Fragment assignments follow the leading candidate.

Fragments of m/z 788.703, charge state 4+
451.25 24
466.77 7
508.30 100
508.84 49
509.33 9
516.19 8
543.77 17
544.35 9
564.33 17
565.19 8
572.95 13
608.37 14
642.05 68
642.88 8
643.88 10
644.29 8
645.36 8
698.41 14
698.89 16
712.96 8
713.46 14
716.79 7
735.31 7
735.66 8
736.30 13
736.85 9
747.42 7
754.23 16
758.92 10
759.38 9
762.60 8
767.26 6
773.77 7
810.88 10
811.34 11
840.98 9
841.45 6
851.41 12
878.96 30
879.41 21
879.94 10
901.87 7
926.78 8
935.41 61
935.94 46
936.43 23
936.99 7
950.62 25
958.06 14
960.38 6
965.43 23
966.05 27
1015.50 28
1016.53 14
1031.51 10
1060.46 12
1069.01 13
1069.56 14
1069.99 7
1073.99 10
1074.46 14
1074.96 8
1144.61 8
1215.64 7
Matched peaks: y1 (451.25), y2 (564.33), y6 (1015.50), y6²⁺ (508.30), y7²⁺ (543.77), y9²⁺ (642.05), y10²⁺ (698.41), y13²⁺ (840.98), b4 (747.42), b7 (1031.51), b8 (1144.61), b9 (1215.64), b14²⁺ (878.96), b15²⁺ (935.41), b18²⁺ (1069.01), y2 isotope (565.19), y6 isotope (1016.53)
Rank 1: [+304.2071]-EELAQGVLAQQVDALPVAPPQELK[+304.2071] - probable, 90%
Mods: a TMTpro tag on the N-terminus and a TMTpro tag on K24; Explained intensity: 42%; Organism: Streptomyces formicae; Residues the ladder does not order: E1-A4, Q5-V7, V12-A14, P16-V17, P19-E22

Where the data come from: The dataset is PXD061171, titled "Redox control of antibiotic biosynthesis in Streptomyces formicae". Species: Streptomyces formicae. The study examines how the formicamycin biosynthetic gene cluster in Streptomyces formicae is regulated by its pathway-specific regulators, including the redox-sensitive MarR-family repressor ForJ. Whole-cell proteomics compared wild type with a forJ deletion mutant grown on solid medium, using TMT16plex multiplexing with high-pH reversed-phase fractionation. Digested with trypsin. The spectra come from Orbitrap Eclipse, and fragmentation was by CID. Fragments were measured at unit resolution, so match them within 0.5 m/z.